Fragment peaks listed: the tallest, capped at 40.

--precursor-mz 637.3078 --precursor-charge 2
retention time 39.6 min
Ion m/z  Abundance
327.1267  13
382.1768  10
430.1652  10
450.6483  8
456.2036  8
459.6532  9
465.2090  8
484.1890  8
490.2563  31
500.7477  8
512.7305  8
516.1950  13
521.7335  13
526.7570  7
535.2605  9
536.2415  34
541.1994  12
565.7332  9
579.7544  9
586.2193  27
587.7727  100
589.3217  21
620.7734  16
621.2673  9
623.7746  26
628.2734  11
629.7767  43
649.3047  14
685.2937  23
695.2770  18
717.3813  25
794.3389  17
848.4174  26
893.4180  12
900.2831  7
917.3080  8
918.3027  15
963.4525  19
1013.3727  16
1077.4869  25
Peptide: VPNDMQVGQTGK (0.99)
PTMs: none
Error: -9.6 ppm
Matched intensity: 44%
Order not fixed by the main ion series: G8-K12
Peaks accounted for: 327.1267 [internal-PND] | 490.2563 [y5+] | 586.2193 [internal-PNDMQ] | 587.7727 [y11++] | 589.3217 [y6+] | 685.2937 [b6+] | 717.3813 [y7+] | 848.4174 [y8+] | 963.4525 [y9+] | 1077.4869 [y10+]

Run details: Sample details: organism: Macaca fascicularis; material: sperm. The enzyme used for digestion was trypsin. Data acquired on timsTOF Pro.